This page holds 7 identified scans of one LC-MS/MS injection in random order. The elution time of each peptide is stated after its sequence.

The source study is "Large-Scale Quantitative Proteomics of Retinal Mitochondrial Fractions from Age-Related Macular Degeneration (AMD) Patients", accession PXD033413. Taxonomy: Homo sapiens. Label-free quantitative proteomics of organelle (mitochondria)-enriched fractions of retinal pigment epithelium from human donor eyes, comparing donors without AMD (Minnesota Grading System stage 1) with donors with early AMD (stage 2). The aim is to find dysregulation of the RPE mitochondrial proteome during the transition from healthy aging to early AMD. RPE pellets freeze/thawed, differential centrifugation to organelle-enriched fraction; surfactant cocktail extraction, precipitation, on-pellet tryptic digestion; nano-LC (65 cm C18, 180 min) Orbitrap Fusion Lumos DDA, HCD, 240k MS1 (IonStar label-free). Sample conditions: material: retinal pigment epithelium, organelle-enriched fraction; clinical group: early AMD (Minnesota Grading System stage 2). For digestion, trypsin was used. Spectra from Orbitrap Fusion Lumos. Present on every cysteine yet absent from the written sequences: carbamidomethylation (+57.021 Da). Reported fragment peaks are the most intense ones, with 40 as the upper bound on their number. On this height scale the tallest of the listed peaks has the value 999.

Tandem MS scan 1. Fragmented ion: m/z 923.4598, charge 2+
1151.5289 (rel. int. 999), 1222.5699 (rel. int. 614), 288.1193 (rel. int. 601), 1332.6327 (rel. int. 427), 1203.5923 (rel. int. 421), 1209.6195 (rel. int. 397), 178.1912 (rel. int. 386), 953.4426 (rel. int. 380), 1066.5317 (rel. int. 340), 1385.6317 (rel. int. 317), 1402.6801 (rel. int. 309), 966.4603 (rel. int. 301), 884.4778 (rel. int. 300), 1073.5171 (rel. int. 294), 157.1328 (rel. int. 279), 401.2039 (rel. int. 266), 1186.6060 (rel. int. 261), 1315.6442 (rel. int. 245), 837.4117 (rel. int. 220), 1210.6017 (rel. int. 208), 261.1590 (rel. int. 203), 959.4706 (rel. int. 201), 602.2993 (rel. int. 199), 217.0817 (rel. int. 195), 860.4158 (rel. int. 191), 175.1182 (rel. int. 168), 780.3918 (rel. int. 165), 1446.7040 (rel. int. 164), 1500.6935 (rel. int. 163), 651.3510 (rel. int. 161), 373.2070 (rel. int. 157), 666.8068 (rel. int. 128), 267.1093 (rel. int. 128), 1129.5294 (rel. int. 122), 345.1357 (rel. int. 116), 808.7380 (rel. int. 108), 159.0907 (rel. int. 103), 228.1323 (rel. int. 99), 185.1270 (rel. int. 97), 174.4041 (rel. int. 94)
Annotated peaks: 175.1182 -> y1 +R | 953.4426 -> y8 | 1066.5317 -> y9 +L | 1203.5923 -> y10 +H | 602.2993 -> y10++ | 1332.6327 -> y11 +E | 217.0817 -> b2 +SE | 288.1193 -> b3 +A | 401.2039 -> b4 +I | 780.3918 -> b7 +IEH | 373.2070 -> a4
ID: SEAIIEHLCASEFALR
P(correct): 99%
Eluted at 95.5 min

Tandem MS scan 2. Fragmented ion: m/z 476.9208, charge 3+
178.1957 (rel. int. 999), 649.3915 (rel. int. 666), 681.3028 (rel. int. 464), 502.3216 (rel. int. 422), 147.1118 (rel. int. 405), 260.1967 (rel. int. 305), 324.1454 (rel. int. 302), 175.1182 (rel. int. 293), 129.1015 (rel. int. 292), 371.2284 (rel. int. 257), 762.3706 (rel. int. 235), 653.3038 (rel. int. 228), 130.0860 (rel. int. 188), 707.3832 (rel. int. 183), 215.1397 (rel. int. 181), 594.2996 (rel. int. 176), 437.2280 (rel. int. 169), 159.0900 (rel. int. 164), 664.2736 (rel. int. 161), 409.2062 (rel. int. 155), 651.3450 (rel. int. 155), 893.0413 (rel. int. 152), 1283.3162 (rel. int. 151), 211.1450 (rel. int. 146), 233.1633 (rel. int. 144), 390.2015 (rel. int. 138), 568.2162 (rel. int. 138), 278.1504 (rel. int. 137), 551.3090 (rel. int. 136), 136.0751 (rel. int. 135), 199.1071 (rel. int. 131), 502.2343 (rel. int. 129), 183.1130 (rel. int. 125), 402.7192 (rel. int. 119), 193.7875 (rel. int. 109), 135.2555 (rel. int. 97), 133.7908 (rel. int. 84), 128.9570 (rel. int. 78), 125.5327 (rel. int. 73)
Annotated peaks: 147.1118 -> y1 +K | 260.1967 -> y2 +L | 502.3216 -> y4 +LE | 649.3915 -> y5 +F | 324.1454 -> b2 +WH | 437.2280 -> b3 +L | 681.3028 -> b5 +DE | 129.1015 -> y1-H2O | 130.0860 -> y1-NH3 | 371.2284 -> y3-H2O | 653.3038 -> a5 | 390.2015 -> int FLE | 159.0900 -> imm(W)
ID: WHLDEVFLELK
P(correct): 99%
Eluted at 122.1 min

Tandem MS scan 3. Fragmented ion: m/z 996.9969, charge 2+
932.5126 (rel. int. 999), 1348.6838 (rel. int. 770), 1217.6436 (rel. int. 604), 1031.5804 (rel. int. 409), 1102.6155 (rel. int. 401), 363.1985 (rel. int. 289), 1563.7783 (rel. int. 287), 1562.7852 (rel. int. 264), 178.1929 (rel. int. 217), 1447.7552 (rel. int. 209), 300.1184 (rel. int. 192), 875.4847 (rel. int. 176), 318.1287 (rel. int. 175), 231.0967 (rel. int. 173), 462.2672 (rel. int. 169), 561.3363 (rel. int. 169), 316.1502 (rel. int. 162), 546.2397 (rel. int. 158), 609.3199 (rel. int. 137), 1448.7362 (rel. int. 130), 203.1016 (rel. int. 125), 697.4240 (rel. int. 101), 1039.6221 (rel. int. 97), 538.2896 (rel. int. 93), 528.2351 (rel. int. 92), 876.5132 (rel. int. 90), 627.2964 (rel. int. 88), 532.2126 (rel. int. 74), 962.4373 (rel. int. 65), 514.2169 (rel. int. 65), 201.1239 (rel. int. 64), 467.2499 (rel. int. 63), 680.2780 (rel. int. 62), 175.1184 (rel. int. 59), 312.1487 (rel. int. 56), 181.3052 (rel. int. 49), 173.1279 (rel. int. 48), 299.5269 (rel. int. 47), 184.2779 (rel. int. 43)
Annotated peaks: 175.1184 -> y1 +R | 363.1985 -> y3 +ST | 462.2672 -> y4 +V | 561.3363 -> y5 +V | 875.4847 -> y8 +SNI | 932.5126 -> y9 +G | 1031.5804 -> y10 +V | 1102.6155 -> y11 +A | 1217.6436 -> y12 +D | 609.3199 -> y12++ | 1348.6838 -> y13 +M | 1447.7552 -> y14 +V | 1562.7852 -> y15 +D | 231.0967 -> b2 +TE | 318.1287 -> b3 +S | 546.2397 -> b5 +ID | 300.1184 -> b3-H2O | 528.2351 -> b5-H2O | 627.2964 -> b6-H2O | 203.1016 -> a2 | 173.1279 -> int SI-CO | 201.1239 -> int SI | 316.1502 -> int SID | 1563.7783 -> y15 isotope
ID: TESIDVMDAVGSNIVVSTR
P(correct): 99%
Eluted at 110.5 min

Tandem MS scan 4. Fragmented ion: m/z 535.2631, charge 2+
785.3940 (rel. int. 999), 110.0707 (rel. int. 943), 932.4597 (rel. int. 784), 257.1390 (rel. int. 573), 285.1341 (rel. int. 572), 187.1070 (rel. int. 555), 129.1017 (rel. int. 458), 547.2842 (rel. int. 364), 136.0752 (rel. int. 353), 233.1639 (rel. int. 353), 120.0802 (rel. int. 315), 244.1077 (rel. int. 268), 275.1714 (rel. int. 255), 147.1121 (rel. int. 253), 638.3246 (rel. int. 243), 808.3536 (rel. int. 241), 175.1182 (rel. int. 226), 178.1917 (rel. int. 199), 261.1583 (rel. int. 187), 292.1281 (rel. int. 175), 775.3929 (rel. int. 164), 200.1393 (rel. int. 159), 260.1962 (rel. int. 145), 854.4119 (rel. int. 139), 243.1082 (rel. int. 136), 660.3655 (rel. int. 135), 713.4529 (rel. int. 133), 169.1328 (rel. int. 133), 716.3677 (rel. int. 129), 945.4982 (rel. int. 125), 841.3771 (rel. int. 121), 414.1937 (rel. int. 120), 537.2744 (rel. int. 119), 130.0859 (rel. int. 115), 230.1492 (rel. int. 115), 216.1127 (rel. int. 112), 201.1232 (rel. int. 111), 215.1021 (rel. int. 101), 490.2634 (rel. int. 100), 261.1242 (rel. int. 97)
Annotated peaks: 175.1182 -> y1 +R | 537.2744 -> y5 | 638.3246 -> y6 +T | 785.3940 -> y7 +F | 932.4597 -> y8 +F | 285.1341 -> b2 +HF | 414.1937 -> b3-H2O | 257.1390 -> a2 | 292.1281 -> int SFG | 110.0707 -> imm(H) | 120.0802 -> imm(F)
ID: HFFTSFGAR
P(correct): 99%
Eluted at 47.8 min

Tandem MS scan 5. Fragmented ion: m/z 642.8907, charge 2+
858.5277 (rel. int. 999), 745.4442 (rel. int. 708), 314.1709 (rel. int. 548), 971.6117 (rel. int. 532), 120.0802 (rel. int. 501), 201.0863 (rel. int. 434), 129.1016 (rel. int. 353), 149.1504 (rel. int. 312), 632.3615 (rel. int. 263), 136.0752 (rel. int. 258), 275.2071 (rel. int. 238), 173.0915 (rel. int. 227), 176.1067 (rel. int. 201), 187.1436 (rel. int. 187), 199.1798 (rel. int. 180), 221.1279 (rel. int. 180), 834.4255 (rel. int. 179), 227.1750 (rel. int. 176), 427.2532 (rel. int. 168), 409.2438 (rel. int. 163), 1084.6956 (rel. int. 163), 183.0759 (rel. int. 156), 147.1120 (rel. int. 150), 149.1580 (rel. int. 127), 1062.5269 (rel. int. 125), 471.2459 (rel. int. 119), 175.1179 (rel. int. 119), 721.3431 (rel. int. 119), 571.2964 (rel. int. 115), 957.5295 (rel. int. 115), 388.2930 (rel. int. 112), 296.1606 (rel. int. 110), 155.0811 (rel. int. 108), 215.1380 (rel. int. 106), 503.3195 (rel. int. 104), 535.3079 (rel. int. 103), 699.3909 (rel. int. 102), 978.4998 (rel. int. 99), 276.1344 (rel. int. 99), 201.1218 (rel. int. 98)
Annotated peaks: 147.1120 -> y1 +K | 275.2071 -> y2 +K | 388.2930 -> y3 +I | 503.3195 -> y4 +D | 632.3615 -> y5 +E | 745.4442 -> y6 +L | 858.5277 -> y7 +L | 971.6117 -> y8 +L | 1084.6956 -> y9 +L | 201.0863 -> b2 +EA | 314.1709 -> b3 +L | 427.2532 -> b4 +L | 129.1016 -> y1-H2O | 183.0759 -> b2-H2O | 296.1606 -> b3-H2O | 409.2438 -> b4-H2O | 173.0915 -> a2 | 199.1798 -> int LL-CO | 227.1750 -> int LL | 471.2459 -> int LLED
ID: EALLLLEDIKK
P(correct): 99%
Eluted at 86.5 min

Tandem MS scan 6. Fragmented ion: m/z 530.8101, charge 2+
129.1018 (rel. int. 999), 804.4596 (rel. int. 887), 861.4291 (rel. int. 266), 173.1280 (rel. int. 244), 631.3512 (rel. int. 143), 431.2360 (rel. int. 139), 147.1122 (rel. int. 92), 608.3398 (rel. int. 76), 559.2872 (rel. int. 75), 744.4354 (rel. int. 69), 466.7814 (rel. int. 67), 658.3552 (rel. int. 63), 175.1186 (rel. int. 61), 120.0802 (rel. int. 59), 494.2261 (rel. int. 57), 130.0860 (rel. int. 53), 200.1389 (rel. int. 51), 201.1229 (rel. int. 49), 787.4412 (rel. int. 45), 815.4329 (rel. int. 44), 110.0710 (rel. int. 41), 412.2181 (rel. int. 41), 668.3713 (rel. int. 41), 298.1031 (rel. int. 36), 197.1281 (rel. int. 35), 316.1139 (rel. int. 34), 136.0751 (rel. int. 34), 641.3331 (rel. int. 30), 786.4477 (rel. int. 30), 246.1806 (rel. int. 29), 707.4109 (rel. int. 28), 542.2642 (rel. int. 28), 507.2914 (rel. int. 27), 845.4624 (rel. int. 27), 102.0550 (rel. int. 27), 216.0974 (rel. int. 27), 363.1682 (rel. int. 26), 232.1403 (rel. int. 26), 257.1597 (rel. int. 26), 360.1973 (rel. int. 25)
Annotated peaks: 147.1122 -> y1 +K | 246.1806 -> y2 +V | 507.2914 -> y4 +NF | 608.3398 -> y5 +T | 707.4109 -> y6 +V | 804.4596 -> y7 +P | 466.7814 -> y8++ +K | 257.1597 -> b3 +GAK | 668.3713 -> b7 | 815.4329 -> b8 +F | 129.1018 -> y1-H2O | 130.0860 -> y1-NH3 | 786.4477 -> y7-H2O | 787.4412 -> y7-NH3 | 363.1682 -> int TNF | 412.2181 -> int PVTN | 559.2872 -> int PVTNF | 658.3552 -> int PVTNFV | 120.0802 -> imm(F)
ID: GAKPVTNFVK
P(correct): 99%
Eluted at 28.2 min

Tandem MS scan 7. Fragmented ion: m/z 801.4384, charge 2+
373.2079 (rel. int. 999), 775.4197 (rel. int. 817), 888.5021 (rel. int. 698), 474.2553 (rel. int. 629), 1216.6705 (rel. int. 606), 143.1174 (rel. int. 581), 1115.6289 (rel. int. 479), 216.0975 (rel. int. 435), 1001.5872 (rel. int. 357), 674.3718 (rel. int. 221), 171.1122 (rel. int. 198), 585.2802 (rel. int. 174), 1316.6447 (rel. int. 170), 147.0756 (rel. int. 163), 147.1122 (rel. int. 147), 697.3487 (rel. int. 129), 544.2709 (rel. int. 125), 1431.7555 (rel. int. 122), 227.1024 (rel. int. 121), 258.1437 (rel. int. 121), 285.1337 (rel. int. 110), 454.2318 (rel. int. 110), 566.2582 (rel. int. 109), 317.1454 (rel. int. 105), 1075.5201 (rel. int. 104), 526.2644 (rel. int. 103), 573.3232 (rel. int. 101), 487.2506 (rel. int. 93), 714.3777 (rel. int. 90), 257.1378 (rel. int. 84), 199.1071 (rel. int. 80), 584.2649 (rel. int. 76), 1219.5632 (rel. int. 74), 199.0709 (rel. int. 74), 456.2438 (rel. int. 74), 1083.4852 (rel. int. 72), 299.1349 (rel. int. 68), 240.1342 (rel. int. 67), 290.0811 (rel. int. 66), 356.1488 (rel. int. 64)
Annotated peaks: 147.1122 -> y1 +K | 373.2079 -> y3 +PE | 474.2553 -> y4 +T | 573.3232 -> y5 +V | 674.3718 -> y6 +T | 775.4197 -> y7 +T | 888.5021 -> y8 +I | 1001.5872 -> y9 +L | 1115.6289 -> y10 +N | 1216.6705 -> y11 +T | 1431.7555 -> y13 +SQ | 171.1122 -> b2 +GI | 258.1437 -> b3 +S | 487.2506 -> b5 +QT | 714.3777 -> b7 +NL | 456.2438 -> y4-H2O | 240.1342 -> b3-H2O | 584.2649 -> b6-NH3 | 697.3487 -> b7-NH3 | 143.1174 -> a2 | 199.1071 -> int TP | 216.0975 -> int SQ | 227.1024 -> int PE | 299.1349 -> int SQT-H2O | 317.1454 -> int SQT
ID: GISQTNLITTVTPEK
P(correct): 99%
Eluted at 70.0 min